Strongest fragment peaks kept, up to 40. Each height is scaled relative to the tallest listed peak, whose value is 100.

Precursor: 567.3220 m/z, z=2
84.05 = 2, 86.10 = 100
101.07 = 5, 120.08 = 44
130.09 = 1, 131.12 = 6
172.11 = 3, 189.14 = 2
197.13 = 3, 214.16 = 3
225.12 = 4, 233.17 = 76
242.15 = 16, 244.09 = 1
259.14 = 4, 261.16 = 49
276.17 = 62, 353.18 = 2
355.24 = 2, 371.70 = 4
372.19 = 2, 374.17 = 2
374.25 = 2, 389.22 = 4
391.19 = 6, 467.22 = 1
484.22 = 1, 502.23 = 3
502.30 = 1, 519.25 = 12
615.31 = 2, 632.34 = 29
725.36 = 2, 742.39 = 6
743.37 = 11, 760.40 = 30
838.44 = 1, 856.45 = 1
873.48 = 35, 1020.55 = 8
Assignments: 189.14: y1+ +R[Methyl], 276.17: y2+ +S, 391.19: y3+ +D, 519.25: y4+ +Q, 632.34: y5+ +L, 760.40: y6+ +Q, 873.48: y7+ +I, 1020.55: y8+ +F, 261.16: b2+ +IF, 374.25: b3+ +I, 502.30: b4+ +Q, 172.11: y1-NH3+, 259.14: y2-NH3+, 374.17: y3-NH3+, 502.23: y4-NH3+, 615.31: y5-NH3+, 742.39: y6-H2O+, 743.37: y6-NH3+, 371.70: y6-H2O++, 233.17: a2+, 214.16: IQ-CO internal, 242.15: IQ internal, 244.09: QD internal, 355.24: IQL internal, 389.22: FIQ internal, 84.05: imm. Q-NH3, 86.10: imm. L/I, 101.07: imm. Q, 120.08: imm. F
Plausible peptides:
1. IFIQLQDSR[Methyl] (prob. 90%)
Modified residues: methylation on R9
Precursor mass error: +4.7 ppm
Intensity explained: 96%
Bond coverage: 8 of 8
Neutral mass: 1132.629 Da

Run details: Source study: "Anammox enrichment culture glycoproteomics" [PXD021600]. The study's record names Candidatus Kuenenia stuttgartensis and Candidatus Brocadia sapporoensis. Recorded for this sample: material: enrichment culture biomass. Protein digestion was performed with trypsin. Mass spectrometer Q Exactive, fragmentation HCD.